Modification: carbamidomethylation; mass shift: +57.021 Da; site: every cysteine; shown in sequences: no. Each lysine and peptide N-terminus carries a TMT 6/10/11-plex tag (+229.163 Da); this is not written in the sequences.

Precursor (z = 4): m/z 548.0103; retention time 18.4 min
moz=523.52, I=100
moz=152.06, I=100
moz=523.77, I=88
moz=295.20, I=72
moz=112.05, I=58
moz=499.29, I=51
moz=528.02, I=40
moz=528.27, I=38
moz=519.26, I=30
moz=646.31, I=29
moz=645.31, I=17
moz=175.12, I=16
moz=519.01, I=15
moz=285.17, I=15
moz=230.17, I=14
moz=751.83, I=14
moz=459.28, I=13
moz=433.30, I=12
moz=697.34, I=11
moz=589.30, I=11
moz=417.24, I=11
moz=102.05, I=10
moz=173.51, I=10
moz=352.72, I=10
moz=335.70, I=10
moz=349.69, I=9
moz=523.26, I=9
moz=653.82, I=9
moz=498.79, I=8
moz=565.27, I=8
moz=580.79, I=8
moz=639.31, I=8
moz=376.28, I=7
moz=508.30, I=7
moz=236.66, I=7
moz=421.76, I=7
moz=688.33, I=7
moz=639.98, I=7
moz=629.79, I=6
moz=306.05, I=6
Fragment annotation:
102.05 immonium E
175.12 y1
230.17 whole tag
285.17 b4-H3PO4(2+)
295.20 y3(2+)
349.69 b5-H3PO4(2+)
352.72 y4(2+)
417.24 y5(2+)
523.52 p-H3PO4(4+)
523.77 p-H3PO4(4+) iso1
565.27 b9-H3PO4(2+)
580.79 y8-NH3(2+)
589.30 y8(2+)
629.79 b10-H3PO4(2+)
645.31 y9-NH3(2+)
653.82 y9(2+)
688.33 y10-H2O(2+)
697.34 y10(2+)
751.83 b12-H3PO4(2+)
Candidate: GRGS[+79.9663]ESEQSEEDGKR [confident]
Mods: phosphorylation on S4
Formula: C78[13C]8H144N25[15N]2O37P
Bond coverage: 7 of 14
Protein's organism: Homo sapiens
Stretches of unproven order: G1-E5, Q8-E10, G13-K14

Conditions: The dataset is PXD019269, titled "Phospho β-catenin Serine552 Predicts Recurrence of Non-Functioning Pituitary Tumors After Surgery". The biological material was derived from Homo sapiens. Sample conditions: material: pituitary tumour tissue; clinical group: non-functioning pituitary tumour; extract: TiO2 phosphopeptide enrichment; tmt channels: non-invasive/non-recurrent (126), invasive (127, 129), recurrent (130); fraction: bRPLC fraction 3. The digest was prepared with trypsin. Instrument: LTQ Orbitrap (fragmentation by HCD).